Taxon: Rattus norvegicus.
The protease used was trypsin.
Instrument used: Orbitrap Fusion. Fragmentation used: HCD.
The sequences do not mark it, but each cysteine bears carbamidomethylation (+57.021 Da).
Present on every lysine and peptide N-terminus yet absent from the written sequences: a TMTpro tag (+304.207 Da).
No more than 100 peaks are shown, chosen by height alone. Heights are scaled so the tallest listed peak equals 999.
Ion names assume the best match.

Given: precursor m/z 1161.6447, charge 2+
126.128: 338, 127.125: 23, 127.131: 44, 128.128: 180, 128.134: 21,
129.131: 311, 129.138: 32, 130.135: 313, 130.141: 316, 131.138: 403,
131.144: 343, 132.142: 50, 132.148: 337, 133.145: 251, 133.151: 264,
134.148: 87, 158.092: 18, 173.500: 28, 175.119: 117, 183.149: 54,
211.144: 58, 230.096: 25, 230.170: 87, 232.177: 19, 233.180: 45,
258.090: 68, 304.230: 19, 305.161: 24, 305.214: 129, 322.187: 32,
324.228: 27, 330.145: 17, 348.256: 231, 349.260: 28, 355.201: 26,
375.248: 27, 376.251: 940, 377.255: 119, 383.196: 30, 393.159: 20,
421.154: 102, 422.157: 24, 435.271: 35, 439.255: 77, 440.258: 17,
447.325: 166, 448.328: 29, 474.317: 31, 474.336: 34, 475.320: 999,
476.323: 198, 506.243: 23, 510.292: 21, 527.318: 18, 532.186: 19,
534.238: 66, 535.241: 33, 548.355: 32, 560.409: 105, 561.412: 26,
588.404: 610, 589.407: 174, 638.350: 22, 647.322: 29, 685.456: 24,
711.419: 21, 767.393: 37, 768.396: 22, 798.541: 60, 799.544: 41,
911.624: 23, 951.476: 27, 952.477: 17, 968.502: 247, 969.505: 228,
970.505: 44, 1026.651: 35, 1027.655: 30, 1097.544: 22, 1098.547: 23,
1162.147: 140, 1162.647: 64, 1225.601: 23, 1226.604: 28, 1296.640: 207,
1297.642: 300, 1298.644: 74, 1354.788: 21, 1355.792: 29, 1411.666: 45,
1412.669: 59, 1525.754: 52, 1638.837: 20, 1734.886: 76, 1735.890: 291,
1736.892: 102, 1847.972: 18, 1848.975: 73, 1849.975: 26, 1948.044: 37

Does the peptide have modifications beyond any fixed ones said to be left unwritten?
The answer is no.

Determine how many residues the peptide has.
Number of residues: 17.

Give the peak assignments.
reporter ion at 126.128 | reporter ion at 127.125 | reporter ion at 127.131 | reporter ion at 128.128 | reporter ion at 128.134 | reporter ion at 129.131 | reporter ion at 129.138 | reporter ion at 130.135 | reporter ion at 130.141 | reporter ion at 131.138 | reporter ion at 131.144 | reporter ion at 132.142 | reporter ion at 132.148 | reporter ion at 133.145 | reporter ion at 133.151 | reporter ion at 134.148 | y(1)-NH3 at 158.092 | y(1) at 175.119 | LP-CO internal at 183.149 | LP internal at 211.144 | PC-CO internal at 230.096 | PC internal at 258.090 | y(2)-NH3 at 305.161 | cleaved tag at 305.214 | y(2) at 322.187 | LPL internal at 324.228 | a(1) at 348.256 | a(1) iso1 at 349.260 | b(1) at 376.251 | b(1) iso1 at 377.255 | PCY internal at 421.154 | PCY internal iso1 at 422.157 | y(3) at 435.271 | PLLD internal at 439.255 | PLLD internal iso1 at 440.258 | a(2) at 447.325 | a(2) iso1 at 448.328 | b(2) at 475.320 | b(2) iso1 at 476.323 | PLLDA internal at 510.292 | PCYL internal at 534.238 | PCYL internal iso1 at 535.241 | y(4) at 548.355 | a(3) at 560.409 | a(3) iso1 at 561.412 | b(3) at 588.404 | b(3) iso1 at 589.407 | PLLDAQ internal at 638.350 | PCYLL internal at 647.322 | b(4) at 685.456 | y(5) at 711.419 | b(5) at 798.541 | b(5) iso1 at 799.544 | b(6) at 911.624 | y(7)-NH3 at 951.476 | y(7)-NH3 iso1 at 952.477 | y(7) at 968.502 | y(7) iso1 at 969.505 | y(7) iso2 at 970.505 | b(7) at 1026.651 | b(7) iso1 at 1027.655 | y(8) at 1097.544 | y(8) iso1 at 1098.547 | y(9) at 1225.601 | y(9) iso1 at 1226.604 | y(10) at 1296.640 | y(10) iso1 at 1297.642 | y(10) iso2 at 1298.644 | b(10) at 1354.788 | b(10) iso1 at 1355.792 | y(11) at 1411.666 | y(11) iso1 at 1412.669 | y(14) at 1734.886 | y(15) at 1847.972

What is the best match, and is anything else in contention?
AVLPLLDAQEPCYLLFR, near certain, 99%

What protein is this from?
Twinfilin actin-binding protein 2 (Twf2, B0BMY7), residues 56 to 72.